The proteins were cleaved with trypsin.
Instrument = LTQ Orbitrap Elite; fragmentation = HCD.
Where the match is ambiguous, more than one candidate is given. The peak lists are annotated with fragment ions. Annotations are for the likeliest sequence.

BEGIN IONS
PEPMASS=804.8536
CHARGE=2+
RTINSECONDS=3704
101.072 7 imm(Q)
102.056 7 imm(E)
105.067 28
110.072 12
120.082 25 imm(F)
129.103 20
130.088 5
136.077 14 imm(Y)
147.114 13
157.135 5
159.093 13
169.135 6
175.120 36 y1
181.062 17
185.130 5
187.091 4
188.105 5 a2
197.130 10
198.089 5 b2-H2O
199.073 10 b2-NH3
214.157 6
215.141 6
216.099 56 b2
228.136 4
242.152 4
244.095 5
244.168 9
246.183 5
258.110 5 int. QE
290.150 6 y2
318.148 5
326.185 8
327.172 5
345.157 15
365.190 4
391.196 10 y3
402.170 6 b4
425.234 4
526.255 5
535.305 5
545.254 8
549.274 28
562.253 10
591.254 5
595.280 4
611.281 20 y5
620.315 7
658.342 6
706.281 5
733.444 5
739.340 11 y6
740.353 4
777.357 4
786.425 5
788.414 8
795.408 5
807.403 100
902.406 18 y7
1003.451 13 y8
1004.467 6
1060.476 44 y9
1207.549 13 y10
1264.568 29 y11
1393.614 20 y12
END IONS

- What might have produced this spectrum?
  SQEGFGTYQGYTDR
Probability: 99%

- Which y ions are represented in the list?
  y1, y2, y3, y5, y6, y7, y8, y9, y10, y11 and y12.

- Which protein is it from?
  ABC transporter CDR4 (CDR4, O74676), residues 18 to 31 (other genes whose proteins hold it: 1).

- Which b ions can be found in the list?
  b2 and b4.